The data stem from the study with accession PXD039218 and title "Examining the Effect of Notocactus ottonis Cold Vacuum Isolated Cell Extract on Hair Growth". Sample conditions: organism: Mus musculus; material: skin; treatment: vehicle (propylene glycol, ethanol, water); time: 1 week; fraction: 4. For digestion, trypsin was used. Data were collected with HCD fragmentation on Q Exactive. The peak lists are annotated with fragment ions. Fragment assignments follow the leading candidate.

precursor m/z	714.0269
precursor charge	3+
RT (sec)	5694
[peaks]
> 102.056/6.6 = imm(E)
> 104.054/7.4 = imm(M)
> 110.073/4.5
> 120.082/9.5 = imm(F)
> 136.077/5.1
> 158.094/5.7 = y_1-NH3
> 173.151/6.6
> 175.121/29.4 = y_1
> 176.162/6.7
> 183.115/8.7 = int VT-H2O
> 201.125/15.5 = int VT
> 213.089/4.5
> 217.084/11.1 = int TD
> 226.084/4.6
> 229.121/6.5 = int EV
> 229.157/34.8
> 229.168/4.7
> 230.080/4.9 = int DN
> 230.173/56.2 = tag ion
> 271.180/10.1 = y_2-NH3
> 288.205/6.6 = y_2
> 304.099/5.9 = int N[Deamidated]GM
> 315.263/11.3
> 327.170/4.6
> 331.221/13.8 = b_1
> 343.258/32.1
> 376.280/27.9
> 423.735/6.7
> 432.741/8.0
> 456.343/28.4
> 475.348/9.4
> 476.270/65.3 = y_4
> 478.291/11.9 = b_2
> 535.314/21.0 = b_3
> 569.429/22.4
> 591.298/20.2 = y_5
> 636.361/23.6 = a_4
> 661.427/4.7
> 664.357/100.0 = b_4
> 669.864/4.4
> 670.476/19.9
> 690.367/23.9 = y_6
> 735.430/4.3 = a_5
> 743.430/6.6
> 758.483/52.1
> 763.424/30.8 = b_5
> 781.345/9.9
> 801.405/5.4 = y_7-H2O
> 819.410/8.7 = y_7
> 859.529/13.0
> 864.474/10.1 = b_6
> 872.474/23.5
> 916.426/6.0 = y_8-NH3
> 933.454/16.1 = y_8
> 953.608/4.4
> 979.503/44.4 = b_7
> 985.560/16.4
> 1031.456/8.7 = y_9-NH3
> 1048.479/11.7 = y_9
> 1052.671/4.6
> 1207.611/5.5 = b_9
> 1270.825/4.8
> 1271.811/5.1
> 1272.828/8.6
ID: [TMT6plex]-TFGEVTDLDNEVN[Deamidated]GMLR (confidence 0.99)
Intensity explained: 61%
Cleavages seen: 15 of 16
Stretches of unproven order: G14-M15